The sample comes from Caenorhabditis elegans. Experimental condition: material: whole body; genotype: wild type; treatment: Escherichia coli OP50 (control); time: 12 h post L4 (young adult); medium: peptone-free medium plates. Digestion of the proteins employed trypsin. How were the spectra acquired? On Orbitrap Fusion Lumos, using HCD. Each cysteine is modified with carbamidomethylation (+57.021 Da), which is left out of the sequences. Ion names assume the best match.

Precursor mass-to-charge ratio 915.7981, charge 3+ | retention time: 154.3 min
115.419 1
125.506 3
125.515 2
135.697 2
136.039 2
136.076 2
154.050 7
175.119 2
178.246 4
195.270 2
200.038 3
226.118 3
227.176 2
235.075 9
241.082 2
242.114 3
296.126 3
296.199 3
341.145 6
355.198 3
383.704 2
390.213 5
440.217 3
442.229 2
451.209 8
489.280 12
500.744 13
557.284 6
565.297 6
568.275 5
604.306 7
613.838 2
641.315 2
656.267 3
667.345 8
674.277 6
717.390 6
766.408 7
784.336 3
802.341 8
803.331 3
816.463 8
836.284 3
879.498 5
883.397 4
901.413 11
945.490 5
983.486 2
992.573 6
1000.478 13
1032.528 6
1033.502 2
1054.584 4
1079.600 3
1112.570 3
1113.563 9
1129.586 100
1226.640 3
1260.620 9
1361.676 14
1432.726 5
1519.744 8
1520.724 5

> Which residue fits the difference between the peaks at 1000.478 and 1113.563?
Here the gap is 113.085, a match for leucine or isoleucine (L/I) with its residue mass of 113.084.

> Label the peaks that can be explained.
175.119	y1+ +R
390.213	y3+ +TN
489.280	y4+ +V
604.306	y5+ +D
717.390	y6+ +L
816.463	y7+ +V
945.490	y8+ +E
1032.528	y9+ +S
1129.586	y10+ +P
565.297	y10++
1260.620	y11+ +M
1361.676	y12+ +T
1432.726	y13+ +A
1519.744	y14+ +S
235.075	b2+ +SM[Oxidation]
674.277	b6+
802.341	b7+ +Q
901.413	b8+ +V
1000.478	b9+ +V
1113.563	b10+ +L
1226.640	b11+ +L
1112.570	y10-NH3+
656.267	b6-H2O+
784.336	b7-H2O+
883.397	b8-H2O+
226.118	int PQ
227.176	int LL
341.145	int PQD
440.217	int PQDV
442.229	int DVQV
568.275	int PQDVQ
641.315	int PSEVLD
667.345	int PQDVQV

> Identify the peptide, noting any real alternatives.
SM[Oxidation]PQDVQVVLLSATMPSEVLDVTNR
Probability: 0.99

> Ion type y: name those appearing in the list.
y1, y3, y4, y5, y6, y7, y8, y9, y10, y11, y12, y13 and y14.